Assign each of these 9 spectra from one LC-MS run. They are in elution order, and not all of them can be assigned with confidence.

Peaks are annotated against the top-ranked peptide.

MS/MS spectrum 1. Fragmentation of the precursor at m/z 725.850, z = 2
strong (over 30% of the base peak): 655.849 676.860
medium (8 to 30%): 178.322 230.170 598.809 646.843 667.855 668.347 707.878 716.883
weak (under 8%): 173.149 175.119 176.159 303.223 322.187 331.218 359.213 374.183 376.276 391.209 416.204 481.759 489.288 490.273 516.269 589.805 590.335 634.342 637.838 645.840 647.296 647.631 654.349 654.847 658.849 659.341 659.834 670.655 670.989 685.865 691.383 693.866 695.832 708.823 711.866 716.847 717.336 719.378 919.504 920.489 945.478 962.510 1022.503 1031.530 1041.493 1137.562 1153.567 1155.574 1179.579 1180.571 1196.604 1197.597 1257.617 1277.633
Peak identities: 175.12 y1+ +R | 322.19 y2+ +F | 331.22 b1+ +[TMT6plex]-T | 489.29 b3+ +GT | 590.34 b4+ +T | 719.38 b5+ +Q[Deamidated] | 391.21 y3-H2O+ | 634.34 y5-H3PO4+ | 1022.50 y9-H3PO4+ | 1031.53 b8-H3PO4+ | 516.27 b8-H3PO4++ | 589.81 b9-H3PO4++ | 303.22 a1+ | 691.38 a5+ | 676.86 p-H3PO4++ | 716.85 p-H2O++ | 717.34 p-NH3++ | 230.17 cleaved tag
Candidate sequences: {"[TMT6plex]-TGTTQ[Deamidated]S[Phospho]RSFR": 0.85}
Neutral mass: 1449.685 Da

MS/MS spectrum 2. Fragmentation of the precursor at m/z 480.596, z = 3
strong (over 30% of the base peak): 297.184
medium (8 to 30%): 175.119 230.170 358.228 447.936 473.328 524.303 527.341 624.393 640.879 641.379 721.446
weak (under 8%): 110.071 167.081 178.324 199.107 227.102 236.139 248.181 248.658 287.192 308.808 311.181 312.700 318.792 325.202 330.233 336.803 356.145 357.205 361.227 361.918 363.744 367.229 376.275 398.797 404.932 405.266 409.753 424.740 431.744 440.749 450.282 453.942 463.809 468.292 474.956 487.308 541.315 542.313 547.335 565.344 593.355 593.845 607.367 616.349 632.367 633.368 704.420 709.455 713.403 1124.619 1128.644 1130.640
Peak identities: 175.12 y1+ +R | 527.34 y4+ +PVR | 624.39 y5+ +P | 312.70 y5++ | 721.45 y6+ +P | 361.23 y6++ | 409.75 y7++ +P | 287.19 b1+ +[TMT6plex]-G | 358.23 b2+ +A | 607.37 y5-NH3+ | 704.42 y6-NH3+ | 524.30 b4-H3PO4+ | 330.23 a2+ | 447.94 p-H3PO4+++ | 450.28 internal PPVR | 547.34 internal PPPVR | 230.17 cleaved tag
Candidate sequences: {"[TMT6plex]-GAPS[Phospho]PPPPVRR": 0.99}
Neutral mass: 1438.766 Da

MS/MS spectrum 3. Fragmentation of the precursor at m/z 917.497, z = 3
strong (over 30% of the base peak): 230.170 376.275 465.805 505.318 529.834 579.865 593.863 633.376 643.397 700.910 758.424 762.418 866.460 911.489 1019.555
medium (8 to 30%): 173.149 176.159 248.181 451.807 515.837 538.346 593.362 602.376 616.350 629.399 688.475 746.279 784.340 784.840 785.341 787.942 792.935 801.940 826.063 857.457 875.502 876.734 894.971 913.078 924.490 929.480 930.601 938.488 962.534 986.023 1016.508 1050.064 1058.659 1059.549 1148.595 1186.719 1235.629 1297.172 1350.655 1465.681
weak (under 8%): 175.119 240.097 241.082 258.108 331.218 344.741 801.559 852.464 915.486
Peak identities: 376.28 y1+ +K[TMT6plex] | 505.32 y2+ +E | 633.38 y3+ +Q | 762.42 y4+ +E | 875.50 y5+ +L | 962.53 y6+ +S | 1019.56 y7+ +G | 1148.60 y8+ +E | 1235.63 y9+ +S | 1350.66 y10+ +D | 1465.68 y11+ +D | 331.22 b1+ +[TMT6plex]-T | 688.48 b2+ +K[TMT6plex] | 344.74 b2++ | 801.56 b3+ +L | 930.60 b4+ +E | 465.81 b4++ | 1058.66 b5+ +Q | 529.83 b5++ | 1186.72 b6+ +Q | 593.86 b6++ | 643.40 b7++ +V | 700.91 b8++ +D | 758.42 b9++ +D | 801.94 b10++ +S | 866.46 b11++ +E | 894.97 b12++ +G | 938.49 b13++ +S | 1059.55 b15++ +LE | 616.35 y3-NH3+ | 792.94 b10-H2O++ | 857.46 b11-H2O++ | 929.48 b13-H2O++ | 986.02 b14-H2O++ | 911.49 p-H2O+++ | 240.10 internal EQ-H2O | 258.11 internal EQ | 230.17 cleaved tag
Candidate sequences: {"[TMT6plex]-TK[TMT6plex]LEQQVDDSEGSLEQEK[TMT6plex]": 0.75}
Neutral mass: 2749.469 Da

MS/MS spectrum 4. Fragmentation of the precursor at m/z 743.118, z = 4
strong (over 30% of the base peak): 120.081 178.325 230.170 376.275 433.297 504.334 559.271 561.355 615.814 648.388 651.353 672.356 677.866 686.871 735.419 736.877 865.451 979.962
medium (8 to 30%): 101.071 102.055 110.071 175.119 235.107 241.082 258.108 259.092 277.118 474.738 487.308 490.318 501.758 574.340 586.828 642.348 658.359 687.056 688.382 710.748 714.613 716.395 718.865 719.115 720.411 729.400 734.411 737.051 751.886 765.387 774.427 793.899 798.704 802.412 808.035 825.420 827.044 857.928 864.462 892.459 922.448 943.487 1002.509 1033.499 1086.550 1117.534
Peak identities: 376.28 y1+ +K[TMT6plex] | 433.30 y2+ +G | 504.33 y3+ +A | 561.36 y4+ +G | 648.39 y5+ +S | 735.42 y6+ +S | 864.46 y7+ +E | 865.45 b5+ | 1002.51 b6+ +H | 501.76 b6++ | 1117.53 b7+ +N[Deamidated] | 559.27 b7++ | 615.81 b8++ +L | 672.36 b9++ +L | 736.88 b10++ +E | 765.39 b11++ +G | 793.90 b12++ +G | 857.93 b13++ +Q | 922.45 b14++ +E | 979.96 b15++ +D | 487.31 y3-NH3+ | 258.11 internal QE | 277.12 internal FE | 101.07 imm Q | 102.06 imm E | 110.07 imm H | 120.08 imm F | 230.17 cleaved tag
Candidate sequences: {"[TMT6plex]-EIETYHN[Deamidated]LLEGGQEDFESSGAGK[TMT6plex]": 0.99}
Neutral mass: 2968.443 Da

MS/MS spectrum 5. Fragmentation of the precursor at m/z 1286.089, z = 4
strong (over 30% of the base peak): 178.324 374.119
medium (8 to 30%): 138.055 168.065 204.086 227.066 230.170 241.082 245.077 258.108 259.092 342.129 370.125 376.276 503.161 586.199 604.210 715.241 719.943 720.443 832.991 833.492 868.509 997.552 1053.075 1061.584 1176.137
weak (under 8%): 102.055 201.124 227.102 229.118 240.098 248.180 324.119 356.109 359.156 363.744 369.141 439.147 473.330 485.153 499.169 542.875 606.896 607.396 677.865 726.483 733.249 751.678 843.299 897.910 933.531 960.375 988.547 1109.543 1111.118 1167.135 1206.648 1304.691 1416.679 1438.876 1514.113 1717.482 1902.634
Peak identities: 376.28 y1+ +K[TMT6plex] | 473.33 y2+ +P | 726.48 y4+ +PR | 363.74 y4++ | 606.90 y6++ +EK[TMT6plex] | 1438.88 y8+ +PE | 719.94 y8++ | 832.99 y10++ +PE | 868.51 y11++ +A | 997.55 y13++ +EE | 1061.58 y14++ +Q | 1111.12 y15++ +V | 1304.69 y18++ +EEE | 988.55 y13-H2O++ | 1053.08 y14-NH3++ | 359.16 internal TEQ | 102.06 imm E | 230.17 cleaved tag | 607.40 y6++ 13C | 720.44 y8++ 13C | 833.49 y10++ 13C
Candidate sequences: {"[TMT6plex]-DEETEQVEEQY[Phospho]EEEEEAQEEEVQEEAPEPEEK[TMT6plex]PRPK[TMT6plex]": 0.50, "[TMT6plex]-DEET[Phospho]EQVEEQYEEEEEAQEEEVQEEAPEPEEK[TMT6plex]PRPK[TMT6plex]": 0.40}
Neutral mass: 5140.327 Da

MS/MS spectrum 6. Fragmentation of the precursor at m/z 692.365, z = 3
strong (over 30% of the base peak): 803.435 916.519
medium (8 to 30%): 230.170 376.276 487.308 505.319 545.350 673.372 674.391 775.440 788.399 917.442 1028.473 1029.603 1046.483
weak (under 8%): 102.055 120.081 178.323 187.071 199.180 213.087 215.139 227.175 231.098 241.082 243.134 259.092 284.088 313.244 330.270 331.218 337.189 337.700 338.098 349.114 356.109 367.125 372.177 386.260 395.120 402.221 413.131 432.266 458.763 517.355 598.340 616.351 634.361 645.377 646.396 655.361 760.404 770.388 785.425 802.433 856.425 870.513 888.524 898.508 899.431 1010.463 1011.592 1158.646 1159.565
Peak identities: 376.28 y1+ +K[TMT6plex] | 505.32 y2+ +E | 616.35 y3+ +E[Dehydrated] | 673.37 y4+ +G | 337.19 y4++ | 788.40 y5+ +D | 917.44 y6+ +E | 1046.48 y7+ +E | 1159.57 y8+ +L | 331.22 b1+ +[TMT6plex]-T | 432.27 b2+ +T | 545.35 b3+ +L | 674.39 b4+ +E | 803.44 b5+ +E | 916.52 b6+ +L | 1029.60 b7+ +L | 1158.65 b8+ +E | 487.31 y2-H2O+ | 598.34 y3-H2O+ | 655.36 y4-H2O+ | 770.39 y5-H2O+ | 899.43 y6-H2O+ | 1028.47 y7-H2O+ | 785.43 b5-H2O+ | 898.51 b6-H2O+ | 1011.59 b7-H2O+ | 517.36 a3+ | 646.40 a4+ | 775.44 a5+ | 888.52 a6+ | 199.18 internal LL-CO | 213.09 internal E[Dehydrated]E-CO | 215.14 internal TL | 227.18 internal LL | 231.10 internal EE-CO | 241.08 internal E[Dehydrated]E | 243.13 internal LE | 259.09 internal EE | 284.09 internal DGE[Dehydrated] | 372.18 internal LEE | 413.13 internal EDGE[Dehydrated] | 102.06 imm E | 230.17 cleaved tag
Candidate sequences: {"[TMT6plex]-TTLEELLEEDGE[Dehydrated]EK[TMT6plex]": 0.75, "[TMT6plex]-TTLEELLEEDGEE[Dehydrated]K[TMT6plex]": 0.10}
Neutral mass: 2074.073 Da

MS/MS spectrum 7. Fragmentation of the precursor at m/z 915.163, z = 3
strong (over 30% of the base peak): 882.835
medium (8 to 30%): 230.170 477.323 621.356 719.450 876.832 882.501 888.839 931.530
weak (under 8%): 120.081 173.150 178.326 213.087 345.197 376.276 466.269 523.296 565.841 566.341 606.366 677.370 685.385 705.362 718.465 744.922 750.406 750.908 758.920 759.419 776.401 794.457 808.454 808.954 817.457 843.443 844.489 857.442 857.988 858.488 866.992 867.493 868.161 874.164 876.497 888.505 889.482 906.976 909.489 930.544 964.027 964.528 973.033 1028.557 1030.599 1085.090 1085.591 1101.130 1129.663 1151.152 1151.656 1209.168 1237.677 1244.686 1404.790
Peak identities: 376.28 y1+ +K[TMT6plex] | 477.32 y2+ +T | 718.47 y4+ +LQ | 930.54 y6+ +PD | 345.20 b1+ +[TMT6plex]-D | 705.36 b5+ | 776.40 b6+ +A | 889.48 b7+ +L | 523.30 b8++ +R | 857.44 b13++ | 906.98 b14++ +V | 1028.56 b8-NH3+ | 621.36 b10-H3PO4++ | 685.39 b11-H3PO4++ | 758.92 b12-H3PO4++ | 808.45 b13-H3PO4++ | 857.99 b14-H3PO4++ | 964.03 b16-H3PO4++ | 677.37 a5+ | 120.08 imm F | 230.17 cleaved tag | 759.42 b12-H3PO4++ 13C | 808.95 b13-H3PO4++ 13C | 858.49 b14-H3PO4++ 13C | 964.53 b16-H3PO4++ 13C
Candidate sequences: {"[TMT6plex]-DTTGTALRIT[Phospho]QFVVPDLQTK[TMT6plex] as its M+1 isotope": 0.85}
Neutral mass: 2742.467 Da (M+1 peak)

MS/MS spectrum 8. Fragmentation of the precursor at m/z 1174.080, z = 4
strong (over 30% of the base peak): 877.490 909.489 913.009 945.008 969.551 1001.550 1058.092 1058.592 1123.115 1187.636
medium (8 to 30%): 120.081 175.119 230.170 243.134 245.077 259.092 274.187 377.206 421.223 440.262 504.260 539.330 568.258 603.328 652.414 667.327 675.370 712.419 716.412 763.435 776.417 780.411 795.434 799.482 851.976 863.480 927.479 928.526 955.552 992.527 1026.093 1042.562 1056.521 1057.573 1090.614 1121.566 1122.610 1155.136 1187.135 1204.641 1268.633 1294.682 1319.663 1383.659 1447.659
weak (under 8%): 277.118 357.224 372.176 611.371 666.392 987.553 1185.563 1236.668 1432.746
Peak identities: 175.12 y1+ +R | 274.19 y2+ +V | 568.26 y4+ +MM[Dioxidation] | 667.33 y5+ +V | 780.41 y6+ +L | 927.48 y7+ +F | 1056.52 y8+ +E | 1185.56 y9+ +E | 1447.66 y11+ +DF | 377.21 b1+ +[TMT6plex]-M[Oxidation] | 675.37 b4+ +LGQ | 776.42 b5+ +T | 666.39 b8++ +PTK[TMT6plex] | 795.43 b10++ +EE | 851.98 b11++ +L | 909.49 b12++ +D | 945.01 b13++ +A | 1001.55 b14++ +I | 1058.09 b15++ +I | 1122.61 b16++ +E | 1187.14 b17++ +E | 1236.67 b18++ +V | 611.37 b4-CH4SO+ | 712.42 b5-CH4SO+ | 243.13 internal EL | 245.08 internal DE | 259.09 internal EE | 277.12 internal FE | 372.18 internal EEL | 120.08 imm F | 230.17 cleaved tag | 1058.59 b15++ 13C | 1123.12 b16++ 13C | 1187.64 b17++ 13C
Candidate sequences: {"[TMT6plex]-M[Oxidation]LGQTPTK[TMT6plex]EELDAIIEEVDEDGSGTIDFEEFLVMM[Dioxidation]VR": 0.60, "[TMT6plex]-M[Oxidation]LGQTPTK[TMT6plex]EELDAIIEEVDEDGSGTIDFEEFLVM[Dioxidation]MVR": 0.30}
Neutral mass: 4692.291 Da

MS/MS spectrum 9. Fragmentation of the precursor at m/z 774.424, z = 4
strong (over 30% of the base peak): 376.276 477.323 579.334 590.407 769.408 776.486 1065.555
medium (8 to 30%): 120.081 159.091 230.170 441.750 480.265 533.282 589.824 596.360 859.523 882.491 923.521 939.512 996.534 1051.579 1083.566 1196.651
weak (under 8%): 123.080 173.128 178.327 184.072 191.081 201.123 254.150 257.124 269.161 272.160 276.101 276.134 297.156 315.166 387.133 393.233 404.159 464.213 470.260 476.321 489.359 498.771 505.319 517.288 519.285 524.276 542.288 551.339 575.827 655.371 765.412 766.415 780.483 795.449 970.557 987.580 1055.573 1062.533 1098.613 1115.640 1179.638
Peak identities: 376.28 y1+ +K[TMT6plex] | 477.32 y2+ +T | 590.41 y3+ +I | 776.49 y4+ +W | 923.52 y5+ +M[Oxidation] | 1051.58 y6+ +Q | 1179.64 y7+ +Q | 393.23 b1+ +[TMT6plex]-Y | 480.27 b2+ +S | 579.33 b3+ +V | 769.41 b4+ +W[Trp->Kynurenin] | 882.49 b5+ +I | 939.51 b6+ +G | 996.53 b7+ +G | 1083.57 b8+ +S | 1196.65 b9+ +I | 859.52 y5-CH4SO+ | 987.58 y6-CH4SO+ | 517.29 y6-H2O++ | 1115.64 y7-CH4SO+ | 1065.56 b8-H2O+ | 551.34 a3+ | 1055.57 a8+ | 173.13 internal SI-CO | 201.12 internal SI | 254.15 internal LAS-H2O | 257.12 internal QQ | 272.16 internal LAS | 276.10 internal QM[Oxidation] | 276.13 internal FQ | 315.17 internal IGGS | 404.16 internal QQM[Oxidation] | 464.21 internal STFQ | 120.08 imm F | 159.09 imm W | 230.17 cleaved tag
Candidate sequences: {"[TMT6plex]-YSVW[Trp->Kynurenin]IGGSILASLSTFQQM[Oxidation]WITK[TMT6plex]": 0.90}
Neutral mass: 3093.667 Da

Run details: The specimen is from Mus musculus. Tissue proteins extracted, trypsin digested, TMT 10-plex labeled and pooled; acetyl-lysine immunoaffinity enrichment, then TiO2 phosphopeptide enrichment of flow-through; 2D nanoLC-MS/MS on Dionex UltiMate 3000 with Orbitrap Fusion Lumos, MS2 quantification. Conditions of this sample: strain: C57BL/6J; material: quadriceps muscle; extract: TiO2 phosphopeptide enrichment (acetyl-lysine flow-through); sex: male; mixed groups: young, aged, aged + Corylin, pooled reference. The digest was prepared with trypsin. MS/MS acquired on Orbitrap Fusion Lumos.